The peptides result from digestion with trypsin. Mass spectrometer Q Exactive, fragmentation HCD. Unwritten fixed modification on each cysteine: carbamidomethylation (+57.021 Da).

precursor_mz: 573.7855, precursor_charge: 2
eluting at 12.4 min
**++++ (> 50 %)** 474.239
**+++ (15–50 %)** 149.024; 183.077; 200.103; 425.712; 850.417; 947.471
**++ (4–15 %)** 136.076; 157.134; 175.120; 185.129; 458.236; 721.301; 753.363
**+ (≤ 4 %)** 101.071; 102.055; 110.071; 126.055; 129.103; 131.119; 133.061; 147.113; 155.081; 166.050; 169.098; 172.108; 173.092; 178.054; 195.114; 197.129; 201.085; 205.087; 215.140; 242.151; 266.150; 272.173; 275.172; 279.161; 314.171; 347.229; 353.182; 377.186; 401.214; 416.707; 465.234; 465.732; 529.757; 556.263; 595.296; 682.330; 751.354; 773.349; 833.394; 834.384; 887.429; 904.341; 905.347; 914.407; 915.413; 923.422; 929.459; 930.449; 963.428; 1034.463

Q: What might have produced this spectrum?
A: AQPPASHGPER - confident

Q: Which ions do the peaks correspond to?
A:
474.239 y9 2+
947.471 y9
200.103 b2
425.712 y8 2+
850.417 y8
183.077 b2-NH3
753.363 y7
175.120 y1
458.236 y4
682.330 y6
529.757 y10-NH3 2+
110.071 imm. H
101.071 imm. Q
930.449 y9-NH3
595.296 y5
401.214 y3
465.732 y9-H2O 2+ iso1
465.234 y9-H2O 2+
172.108 a2
155.081 internal GP
929.459 y9-H2O
102.055 imm. E
353.182 internal PPAS
266.150 internal PPA
169.098 internal PA
416.707 y8-H2O 2+
833.394 y8-NH3
377.186 y7 2+
195.114 internal PP

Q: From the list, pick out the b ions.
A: b2.

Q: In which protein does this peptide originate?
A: BAG family molecular chaperone regulator 3 (BAG3, O95817), residues 160 to 170.

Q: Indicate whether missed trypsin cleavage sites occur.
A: Missed sites: 0.

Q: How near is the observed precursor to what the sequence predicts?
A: The deviation from the calculated m/z of 573.7862 is -1.2 ppm.